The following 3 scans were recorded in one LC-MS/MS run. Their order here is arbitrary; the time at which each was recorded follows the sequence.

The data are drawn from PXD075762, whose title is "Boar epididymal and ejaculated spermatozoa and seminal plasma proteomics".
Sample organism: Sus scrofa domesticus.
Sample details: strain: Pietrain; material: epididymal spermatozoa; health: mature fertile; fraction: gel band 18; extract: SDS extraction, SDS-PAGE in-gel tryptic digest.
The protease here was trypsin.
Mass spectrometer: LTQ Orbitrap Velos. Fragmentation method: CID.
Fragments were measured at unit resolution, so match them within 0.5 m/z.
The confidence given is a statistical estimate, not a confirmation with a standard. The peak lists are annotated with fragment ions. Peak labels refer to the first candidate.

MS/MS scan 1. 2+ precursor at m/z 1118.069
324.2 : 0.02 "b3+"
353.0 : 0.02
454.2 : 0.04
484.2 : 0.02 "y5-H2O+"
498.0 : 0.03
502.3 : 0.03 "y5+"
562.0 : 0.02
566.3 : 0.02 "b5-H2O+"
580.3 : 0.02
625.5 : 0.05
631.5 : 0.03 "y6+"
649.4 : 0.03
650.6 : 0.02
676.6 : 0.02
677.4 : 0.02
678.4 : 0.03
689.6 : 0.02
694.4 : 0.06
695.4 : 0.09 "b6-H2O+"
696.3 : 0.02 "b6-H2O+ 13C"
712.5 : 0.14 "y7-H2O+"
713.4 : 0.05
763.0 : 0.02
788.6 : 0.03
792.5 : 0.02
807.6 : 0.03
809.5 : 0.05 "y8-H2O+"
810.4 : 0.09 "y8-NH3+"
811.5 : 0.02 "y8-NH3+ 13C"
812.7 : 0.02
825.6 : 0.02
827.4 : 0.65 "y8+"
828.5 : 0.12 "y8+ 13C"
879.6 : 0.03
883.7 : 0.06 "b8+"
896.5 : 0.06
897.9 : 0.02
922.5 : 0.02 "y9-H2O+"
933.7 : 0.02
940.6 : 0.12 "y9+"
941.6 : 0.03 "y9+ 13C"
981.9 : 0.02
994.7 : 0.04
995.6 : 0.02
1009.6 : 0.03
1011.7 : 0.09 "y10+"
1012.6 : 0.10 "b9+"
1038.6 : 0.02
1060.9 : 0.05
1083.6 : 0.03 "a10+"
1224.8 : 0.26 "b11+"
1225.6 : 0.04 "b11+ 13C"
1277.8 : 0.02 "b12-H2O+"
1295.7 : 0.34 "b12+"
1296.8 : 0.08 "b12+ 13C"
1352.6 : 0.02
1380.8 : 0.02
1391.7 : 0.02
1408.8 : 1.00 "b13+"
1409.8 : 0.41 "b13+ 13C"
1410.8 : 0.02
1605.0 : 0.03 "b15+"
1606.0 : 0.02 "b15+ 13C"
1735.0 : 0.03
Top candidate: SVHPYEVAEVIALPVEQGNSP (confidence 0.99)
Recorded at 74.5 min

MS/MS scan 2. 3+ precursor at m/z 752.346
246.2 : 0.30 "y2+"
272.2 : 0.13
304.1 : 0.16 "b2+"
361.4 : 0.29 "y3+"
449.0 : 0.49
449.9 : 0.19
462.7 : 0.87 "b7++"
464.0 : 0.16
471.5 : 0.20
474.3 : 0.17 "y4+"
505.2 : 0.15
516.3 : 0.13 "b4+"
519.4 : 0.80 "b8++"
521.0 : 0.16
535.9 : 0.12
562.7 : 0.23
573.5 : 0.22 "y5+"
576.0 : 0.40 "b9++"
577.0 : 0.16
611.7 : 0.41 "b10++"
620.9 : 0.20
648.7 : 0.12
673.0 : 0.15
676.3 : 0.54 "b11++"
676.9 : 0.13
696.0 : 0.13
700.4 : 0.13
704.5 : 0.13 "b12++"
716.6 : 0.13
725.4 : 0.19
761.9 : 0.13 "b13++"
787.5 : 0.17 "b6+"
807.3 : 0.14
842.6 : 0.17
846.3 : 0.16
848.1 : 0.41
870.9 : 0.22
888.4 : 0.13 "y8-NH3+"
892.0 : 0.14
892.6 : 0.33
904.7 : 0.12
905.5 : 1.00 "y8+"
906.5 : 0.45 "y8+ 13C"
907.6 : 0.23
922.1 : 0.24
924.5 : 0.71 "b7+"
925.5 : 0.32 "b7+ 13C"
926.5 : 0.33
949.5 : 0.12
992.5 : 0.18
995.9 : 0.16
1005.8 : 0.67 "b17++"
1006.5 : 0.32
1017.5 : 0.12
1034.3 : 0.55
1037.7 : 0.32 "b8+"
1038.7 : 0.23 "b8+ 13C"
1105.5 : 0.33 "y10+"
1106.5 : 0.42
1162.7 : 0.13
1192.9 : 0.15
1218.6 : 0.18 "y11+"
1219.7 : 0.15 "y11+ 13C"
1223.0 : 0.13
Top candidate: C(pyrocam)C(cam)VIRDHLLAEGDC(cam)VLDAR (confidence 0.90)
Recorded at 66.7 min

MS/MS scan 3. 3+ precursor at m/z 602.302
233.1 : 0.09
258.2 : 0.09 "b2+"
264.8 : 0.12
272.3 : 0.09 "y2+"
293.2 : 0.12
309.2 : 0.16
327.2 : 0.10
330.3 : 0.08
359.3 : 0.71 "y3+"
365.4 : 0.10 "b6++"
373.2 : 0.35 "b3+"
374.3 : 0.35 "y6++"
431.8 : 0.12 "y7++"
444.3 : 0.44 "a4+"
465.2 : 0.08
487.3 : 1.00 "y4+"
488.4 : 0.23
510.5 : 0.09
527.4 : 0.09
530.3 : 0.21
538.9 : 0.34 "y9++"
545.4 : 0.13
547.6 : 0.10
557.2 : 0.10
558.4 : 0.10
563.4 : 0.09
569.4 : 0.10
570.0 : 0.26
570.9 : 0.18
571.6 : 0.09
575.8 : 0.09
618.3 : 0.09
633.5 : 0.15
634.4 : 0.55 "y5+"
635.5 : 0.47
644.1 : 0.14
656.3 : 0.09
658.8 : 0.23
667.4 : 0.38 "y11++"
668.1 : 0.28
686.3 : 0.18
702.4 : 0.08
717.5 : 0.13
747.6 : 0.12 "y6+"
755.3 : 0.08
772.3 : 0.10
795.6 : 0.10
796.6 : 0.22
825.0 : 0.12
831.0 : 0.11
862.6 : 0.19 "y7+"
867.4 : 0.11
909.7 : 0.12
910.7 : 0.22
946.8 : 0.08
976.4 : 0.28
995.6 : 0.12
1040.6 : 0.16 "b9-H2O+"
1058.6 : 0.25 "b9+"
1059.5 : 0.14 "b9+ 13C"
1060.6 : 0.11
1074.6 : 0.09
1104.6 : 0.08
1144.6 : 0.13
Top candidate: C(pyrocam)NDVEKTLDIFKSPR (confidence 0.90)
Recorded at 65.0 min